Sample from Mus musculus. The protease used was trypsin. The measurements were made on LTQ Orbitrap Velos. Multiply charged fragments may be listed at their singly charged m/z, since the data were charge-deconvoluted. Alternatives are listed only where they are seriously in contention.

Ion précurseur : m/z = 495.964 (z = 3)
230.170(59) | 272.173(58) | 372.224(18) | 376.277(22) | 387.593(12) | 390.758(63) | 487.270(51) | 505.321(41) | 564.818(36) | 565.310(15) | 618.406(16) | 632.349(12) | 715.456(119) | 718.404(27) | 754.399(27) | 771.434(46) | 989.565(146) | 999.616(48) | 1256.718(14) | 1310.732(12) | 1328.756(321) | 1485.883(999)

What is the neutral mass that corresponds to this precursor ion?
The expression (m/z − 1.00728) × 3 evaluates to 1484.870 Da.

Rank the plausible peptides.
(tmt)-QEQRPLEK(tmt) [high, 99%]

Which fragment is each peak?
230.170 whole tag, 376.277 y1, 487.270 b2, 505.321 y2, 618.406 y3, 715.456 y4, 754.399 b4-NH3, 771.434 b4, 999.616 y6, 1485.883 prec

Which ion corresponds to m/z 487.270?
For m/z 487.270, the assignment is b2: the first 2 residues (QE), charge 1+.